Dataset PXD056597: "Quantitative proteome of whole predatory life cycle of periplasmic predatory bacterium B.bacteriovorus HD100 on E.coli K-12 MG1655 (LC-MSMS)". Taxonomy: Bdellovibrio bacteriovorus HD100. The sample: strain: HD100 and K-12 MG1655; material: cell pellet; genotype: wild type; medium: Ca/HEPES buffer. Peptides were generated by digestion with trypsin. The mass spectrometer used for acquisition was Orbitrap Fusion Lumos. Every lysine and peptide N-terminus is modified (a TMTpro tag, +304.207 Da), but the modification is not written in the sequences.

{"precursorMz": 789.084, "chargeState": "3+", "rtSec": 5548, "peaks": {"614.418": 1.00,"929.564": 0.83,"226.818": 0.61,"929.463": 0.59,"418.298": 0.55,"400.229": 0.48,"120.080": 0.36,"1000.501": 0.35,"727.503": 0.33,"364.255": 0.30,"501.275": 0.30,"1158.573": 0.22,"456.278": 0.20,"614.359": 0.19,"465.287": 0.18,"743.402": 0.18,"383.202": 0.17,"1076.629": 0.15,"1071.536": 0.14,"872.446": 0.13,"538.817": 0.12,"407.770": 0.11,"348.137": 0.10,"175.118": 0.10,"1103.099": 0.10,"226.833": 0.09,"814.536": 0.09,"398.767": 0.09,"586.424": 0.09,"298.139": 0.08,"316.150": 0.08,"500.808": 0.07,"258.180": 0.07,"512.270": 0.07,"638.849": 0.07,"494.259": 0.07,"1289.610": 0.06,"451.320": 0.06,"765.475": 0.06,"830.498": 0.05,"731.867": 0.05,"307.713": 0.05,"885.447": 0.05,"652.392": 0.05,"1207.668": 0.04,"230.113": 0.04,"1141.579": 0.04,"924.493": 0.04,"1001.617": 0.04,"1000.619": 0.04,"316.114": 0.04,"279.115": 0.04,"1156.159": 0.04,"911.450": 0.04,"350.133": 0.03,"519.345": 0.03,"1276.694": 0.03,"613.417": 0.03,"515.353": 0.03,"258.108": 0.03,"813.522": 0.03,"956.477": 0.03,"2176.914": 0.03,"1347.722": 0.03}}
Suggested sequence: LPVLSDFMSAAGEEITPGAR
Conf.: firm, 99%
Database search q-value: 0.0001 | Taxon: Bdellovibrio bacteriovorus | Measured neutral mass: 2364.230 Da | Order not fixed by the main ion series: P17-A19
Marked peaks: 175.12 y1 | 400.23 y4 | 501.28 y5 | 614.36 y6 | 743.40 y7 | 872.45 y8 | 929.46 y9 | 1000.50 y10 | 1071.54 y11 | 1158.57 y12 | 1289.61 y13 | 418.30 b1 | 515.35 b2 | 614.42 b3 | 727.50 b4 | 814.54 b5 | 929.56 b6 | 1076.63 b7 | 1207.67 b8 | 383.20 y4-NH3 | 911.45 y9-H2O | 1276.69 b9-H2O | 1347.72 b10-H2O | 586.42 a3 | 230.11 internal-SAA | 258.11 internal-AGE | 279.12 internal-FM | 298.14 internal-LSD-H2O | 316.11 internal-GEE | 316.15 internal-LSD | 350.13 internal-SDF | 512.27 internal-PVLSD | 120.08 Imm-F